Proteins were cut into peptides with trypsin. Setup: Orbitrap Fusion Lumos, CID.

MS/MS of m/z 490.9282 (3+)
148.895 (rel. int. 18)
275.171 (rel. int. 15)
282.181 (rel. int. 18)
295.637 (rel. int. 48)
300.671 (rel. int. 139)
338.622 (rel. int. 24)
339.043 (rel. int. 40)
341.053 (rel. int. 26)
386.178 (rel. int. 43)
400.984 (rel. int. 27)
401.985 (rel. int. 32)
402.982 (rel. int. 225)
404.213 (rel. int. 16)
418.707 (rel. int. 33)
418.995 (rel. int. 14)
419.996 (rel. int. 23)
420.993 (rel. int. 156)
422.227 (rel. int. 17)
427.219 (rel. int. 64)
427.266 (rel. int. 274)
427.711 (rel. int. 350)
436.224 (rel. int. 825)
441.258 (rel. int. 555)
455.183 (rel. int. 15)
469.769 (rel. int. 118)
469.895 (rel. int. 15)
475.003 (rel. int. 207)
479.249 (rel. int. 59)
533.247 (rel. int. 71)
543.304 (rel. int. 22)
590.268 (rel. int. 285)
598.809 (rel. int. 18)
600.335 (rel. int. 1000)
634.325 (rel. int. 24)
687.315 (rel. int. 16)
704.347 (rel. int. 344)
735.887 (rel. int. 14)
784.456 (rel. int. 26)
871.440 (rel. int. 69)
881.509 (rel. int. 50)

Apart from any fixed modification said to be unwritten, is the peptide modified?
Yes, specifically propionylation on K7.

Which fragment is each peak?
{"275.171": "y(3)", "404.213": "y(4)", "600.335": "y(6)", "300.671": "y(6)^2+", "784.456": "y(7)", "881.509": "y(8)", "441.258": "y(8)^2+", "469.769": "y(9)^2+", "543.304": "y(10)^2+", "386.178": "b(3)", "533.247": "b(4)", "590.268": "b(5)", "295.637": "b(5)^2+", "687.315": "b(6)", "871.440": "b(7)", "436.224": "b(7)^2+", "598.809": "b(10)^2+", "634.325": "b(11)^2+", "427.219": "b(7)-H2O^2+", "427.711": "b(7)-NH3^2+", "735.887": "p^2+", "282.181": "internal PK[Propionyl]"}

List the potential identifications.
RDNFGPK[Propionyl]PVEAGK (very likely, 90%)

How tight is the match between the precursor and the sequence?
The calculated m/z comes out at 490.9282, for an error of +0.1 ppm.

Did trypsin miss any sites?
The number of missed sites is 1: after R1.

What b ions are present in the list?
b3, b4, b5, b6, b7, b10 and b11.